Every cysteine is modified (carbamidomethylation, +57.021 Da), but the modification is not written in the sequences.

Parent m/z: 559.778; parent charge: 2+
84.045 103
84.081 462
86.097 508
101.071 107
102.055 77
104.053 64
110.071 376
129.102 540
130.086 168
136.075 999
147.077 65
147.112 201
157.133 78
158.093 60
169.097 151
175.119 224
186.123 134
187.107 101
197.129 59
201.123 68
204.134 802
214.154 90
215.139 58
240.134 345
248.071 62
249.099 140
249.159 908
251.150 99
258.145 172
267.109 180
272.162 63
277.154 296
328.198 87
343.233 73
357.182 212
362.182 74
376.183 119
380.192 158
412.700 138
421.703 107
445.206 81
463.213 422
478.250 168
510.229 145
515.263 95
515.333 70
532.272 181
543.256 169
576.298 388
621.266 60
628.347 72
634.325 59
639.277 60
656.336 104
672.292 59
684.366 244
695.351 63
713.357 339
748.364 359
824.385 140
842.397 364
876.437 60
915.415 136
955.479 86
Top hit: YLEHLSGDGK (confidence 0.99)
PTMs: none
Calculated mass: 1117.5404 Da
Backbone bonds with an ion: 8 of 9
Order taken from the database: G7-D8
Assignments: Y immonium (136.075) | a2 (249.159) | y2 (204.134) | y1-H2O (129.102) | L/I immonium (86.097) | K-NH3 immonium (84.081) | y5 (463.213) | y6 (576.298) | H immonium (110.071) | y8 (842.397) | int LSG-H2O (240.134) | y7 (713.357) | b2 (277.154) | y7++ (357.182) | y1 (147.112) | int EH (267.109) | int LSG (258.145) | b4 (543.256) | y1-NH3 (130.086) | y9++ (478.250) | int LEH (380.192) | y8-H2O (824.385) | int EH-H2O (249.099) | y8-H2O++ (412.700) | b8 (915.415) | y2-H2O (186.123) | y4 (376.183) | y8++ (421.703) | b5 (656.336) | E-H2O immonium (84.045) | y2-NH3 (187.107) | int HL (251.150) | a4 (515.263) | y9 (955.479) | y5-H2O (445.206) | E immonium (102.055) | int LEH-H2O (362.182) | a5 (628.347) | int LS (201.123) | y7-H2O (695.351)

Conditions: Origin (species): Mus musculus. The study asks how Anks3 mediates cilia-dependent polycystin signaling in the kidney. Anks3 was immunoprecipitated from primary kidney cell cultures of an inducible Pkd1 conditional mouse line, with (Pkd1 knockout) or without (wild type) in vitro doxycycline induction, three mice each. The Anks3 interactors and phosphorylation changes were compared by label-free proteomics. Digested with trypsin. What were the spectra measured on? Q Exactive Plus.